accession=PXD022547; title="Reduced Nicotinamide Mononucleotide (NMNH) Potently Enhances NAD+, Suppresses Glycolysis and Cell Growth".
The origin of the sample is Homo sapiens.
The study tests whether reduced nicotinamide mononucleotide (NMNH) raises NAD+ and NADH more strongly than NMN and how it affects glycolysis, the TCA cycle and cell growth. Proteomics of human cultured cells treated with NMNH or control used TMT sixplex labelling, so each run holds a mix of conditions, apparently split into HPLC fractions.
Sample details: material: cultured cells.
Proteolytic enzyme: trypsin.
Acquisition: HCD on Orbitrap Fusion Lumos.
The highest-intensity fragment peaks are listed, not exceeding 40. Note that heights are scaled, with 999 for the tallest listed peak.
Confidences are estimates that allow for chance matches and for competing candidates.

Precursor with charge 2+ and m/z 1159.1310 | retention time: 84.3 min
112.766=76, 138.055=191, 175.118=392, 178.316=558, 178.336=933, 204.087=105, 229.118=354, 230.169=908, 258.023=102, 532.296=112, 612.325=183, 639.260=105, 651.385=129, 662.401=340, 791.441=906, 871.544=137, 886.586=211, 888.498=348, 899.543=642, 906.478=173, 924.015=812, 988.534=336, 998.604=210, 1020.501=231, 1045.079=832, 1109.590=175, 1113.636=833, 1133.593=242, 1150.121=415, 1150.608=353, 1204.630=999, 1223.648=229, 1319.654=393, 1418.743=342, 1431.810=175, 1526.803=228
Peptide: VELEAK[TMT6plex]VDALNDEINFLR
Estimated probability: 99%
Modified residues: a TMT 6/10/11-plex tag on K6; Molecular formula: C100[13C]4H170N25[15N]O33; Monoisotopic mass: 2316.2528 Da; Mass error: -2.3 ppm; Matched intensity: 78%; Cleavages seen: 14 of 17; Protein's organism: Homo sapiens; Residues the ladder does not order: I14-L17
Fragment annotation:
112.766=76 = ?, 138.055=191 = ?, 175.118=392 = y1, 178.316=558 = ?, 178.336=933 = ?, 204.087=105 = ?, 229.118=354 = b2, 230.169=908 = cleaved tag, 258.023=102 = ?, 532.296=112 = y4-NH3, 612.325=183 = ?, 639.260=105 = ?, 651.385=129 = ?, 662.401=340 = y5, 791.441=906 = y6, 871.544=137 = a6, 886.586=211 = ?, 888.498=348 = y13 2+, 899.543=642 = b6, 906.478=173 = y7, 924.015=812 = y14 2+, 988.534=336 = y15 2+, 998.604=210 = b7, 1020.501=231 = y8, 1045.079=832 = y16 2+, 1109.590=175 = y17 2+, 1113.636=833 = b8, 1133.593=242 = y9, 1150.121=415 = precursor-H2O 2+, 1150.608=353 = precursor-NH3 2+, 1204.630=999 = y10, 1223.648=229 = ?, 1319.654=393 = y11, 1418.743=342 = y12, 1431.810=175 = ?, 1526.803=228 = b12